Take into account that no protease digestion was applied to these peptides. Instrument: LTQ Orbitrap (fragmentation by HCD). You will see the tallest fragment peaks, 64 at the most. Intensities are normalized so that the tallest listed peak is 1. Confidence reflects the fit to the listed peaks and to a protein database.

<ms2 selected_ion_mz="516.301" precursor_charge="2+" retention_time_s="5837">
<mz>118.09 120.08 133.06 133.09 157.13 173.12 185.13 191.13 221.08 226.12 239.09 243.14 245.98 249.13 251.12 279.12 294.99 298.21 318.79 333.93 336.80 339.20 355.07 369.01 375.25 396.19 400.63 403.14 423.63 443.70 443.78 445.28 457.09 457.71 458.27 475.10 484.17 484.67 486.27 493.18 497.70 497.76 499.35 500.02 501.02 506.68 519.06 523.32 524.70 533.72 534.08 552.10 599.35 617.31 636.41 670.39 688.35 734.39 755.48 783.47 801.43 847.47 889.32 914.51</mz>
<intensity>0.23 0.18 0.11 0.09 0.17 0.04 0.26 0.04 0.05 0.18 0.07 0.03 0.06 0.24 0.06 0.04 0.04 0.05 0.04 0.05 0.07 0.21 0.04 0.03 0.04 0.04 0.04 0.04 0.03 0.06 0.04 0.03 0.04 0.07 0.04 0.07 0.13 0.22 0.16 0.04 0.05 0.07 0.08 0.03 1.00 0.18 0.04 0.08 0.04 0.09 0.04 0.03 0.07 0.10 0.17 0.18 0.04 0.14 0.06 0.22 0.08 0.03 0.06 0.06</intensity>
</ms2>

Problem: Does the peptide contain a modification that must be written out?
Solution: No, there is none to report.

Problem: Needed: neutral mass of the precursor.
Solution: 1030.587 Da; that is (m/z − 1.00728) times 2.

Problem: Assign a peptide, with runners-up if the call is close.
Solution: AILPQLFMV (prob. 99%)

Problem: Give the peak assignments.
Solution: y_1 (118.09), F immonium (120.08), a_2 (157.13), b_2 (185.13), y_2 (249.13), b_3 (298.21), LPQ internal (339.20), y_3 (396.19), PQLF internal (486.27), b_5 (523.32), PQLFM internal (617.31), b_6 (636.41), y_6 (734.39), a_7 (755.48), b_7 (783.47), y_7 (847.47), b_8 (914.51)